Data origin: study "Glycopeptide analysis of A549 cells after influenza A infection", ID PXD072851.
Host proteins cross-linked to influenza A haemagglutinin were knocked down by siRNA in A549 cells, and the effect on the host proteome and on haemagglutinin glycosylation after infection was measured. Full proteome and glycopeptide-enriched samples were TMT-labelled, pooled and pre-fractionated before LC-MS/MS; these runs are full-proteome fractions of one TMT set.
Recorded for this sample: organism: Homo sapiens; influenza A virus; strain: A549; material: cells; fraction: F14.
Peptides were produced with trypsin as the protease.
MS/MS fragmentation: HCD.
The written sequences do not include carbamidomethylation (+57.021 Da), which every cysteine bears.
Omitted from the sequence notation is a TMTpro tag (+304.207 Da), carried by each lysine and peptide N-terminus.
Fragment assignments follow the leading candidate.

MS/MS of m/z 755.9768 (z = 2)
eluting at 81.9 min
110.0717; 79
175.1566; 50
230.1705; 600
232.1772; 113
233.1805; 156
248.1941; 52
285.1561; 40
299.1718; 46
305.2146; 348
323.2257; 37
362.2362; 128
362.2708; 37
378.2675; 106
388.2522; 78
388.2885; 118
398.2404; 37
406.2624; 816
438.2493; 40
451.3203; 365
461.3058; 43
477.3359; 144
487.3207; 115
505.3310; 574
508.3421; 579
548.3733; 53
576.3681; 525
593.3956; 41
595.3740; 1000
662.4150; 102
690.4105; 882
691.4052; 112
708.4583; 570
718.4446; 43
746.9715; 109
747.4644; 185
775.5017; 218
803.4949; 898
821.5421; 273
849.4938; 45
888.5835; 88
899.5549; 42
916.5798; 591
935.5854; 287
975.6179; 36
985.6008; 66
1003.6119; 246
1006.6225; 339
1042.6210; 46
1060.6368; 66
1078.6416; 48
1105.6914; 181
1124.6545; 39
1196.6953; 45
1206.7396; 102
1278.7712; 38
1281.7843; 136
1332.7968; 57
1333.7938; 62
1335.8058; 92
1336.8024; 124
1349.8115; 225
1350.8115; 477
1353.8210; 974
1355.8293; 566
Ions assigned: [(285.1561, "int VAN"), (299.1718, "int ANL"), (305.2146, "tag ion"), (378.2675, "a1"), (398.2404, "int VANL"), (406.2624, "b1"), (451.3203, "y1"), (477.3359, "a2"), (487.3207, "b2-H2O"), (505.3310, "b2"), (508.3421, "y2"), (548.3733, "a3"), (576.3681, "b3"), (595.3740, "y3"), (662.4150, "a4"), (690.4105, "b4"), (708.4583, "y4"), (746.9715, "precursor-H2O++"), (747.4644, "precursor-NH3++"), (775.5017, "a5"), (803.4949, "b5"), (821.5421, "y5"), (888.5835, "a6"), (899.5549, "b6-NH3"), (916.5798, "b6"), (935.5854, "y6"), (975.6179, "a7"), (985.6008, "b7-H2O"), (1003.6119, "b7"), (1006.6225, "y7"), (1042.6210, "b8-H2O"), (1060.6368, "b8"), (1105.6914, "y8")]
Sequences that fit:
#1 TVANLLSGK | very high, 99%
Elemental formula: C55[13C]14H121N13[15N]4O19
Share of listed intensity explained: 68%
Backbone bonds with an ion: 8 of 8
Taxon: Homo sapiens
Stretches of unproven order: none